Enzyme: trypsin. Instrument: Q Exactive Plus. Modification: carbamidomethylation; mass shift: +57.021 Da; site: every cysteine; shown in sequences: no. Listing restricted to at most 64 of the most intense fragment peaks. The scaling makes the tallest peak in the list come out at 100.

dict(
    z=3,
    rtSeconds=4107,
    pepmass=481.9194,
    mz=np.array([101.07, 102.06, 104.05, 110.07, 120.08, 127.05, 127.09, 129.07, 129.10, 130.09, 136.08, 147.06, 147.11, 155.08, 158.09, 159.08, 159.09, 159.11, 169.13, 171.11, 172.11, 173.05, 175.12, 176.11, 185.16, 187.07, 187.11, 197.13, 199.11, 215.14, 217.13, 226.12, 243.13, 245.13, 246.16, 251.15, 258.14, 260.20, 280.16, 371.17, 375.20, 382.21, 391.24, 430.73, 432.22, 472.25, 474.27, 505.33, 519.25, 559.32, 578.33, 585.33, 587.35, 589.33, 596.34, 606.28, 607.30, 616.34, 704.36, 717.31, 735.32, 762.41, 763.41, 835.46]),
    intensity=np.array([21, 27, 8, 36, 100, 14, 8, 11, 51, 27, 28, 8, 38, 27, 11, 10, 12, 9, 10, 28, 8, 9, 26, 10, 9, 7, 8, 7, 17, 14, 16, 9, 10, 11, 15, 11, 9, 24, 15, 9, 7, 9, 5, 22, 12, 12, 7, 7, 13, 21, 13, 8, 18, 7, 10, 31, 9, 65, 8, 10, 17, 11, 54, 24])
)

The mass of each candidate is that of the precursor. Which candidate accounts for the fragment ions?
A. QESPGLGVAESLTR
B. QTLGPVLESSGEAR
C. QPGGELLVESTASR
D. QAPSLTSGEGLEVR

Which one? B, QTLGPVLESSGEAR. Ion types: b and y; matched: 1 for A, 8 for B, 3 for C and 1 for D.

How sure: high, 99%
Identified fragments:
175.12 y1
246.16 y2
375.20 y3
432.22 y4
519.25 y5
606.28 y6
735.32 y7
596.34 b6
158.09 y1-NH3
717.31 y7-H2O
382.21 b4-H2O
578.33 b6-H2O
101.07 a1
102.06 Imm-E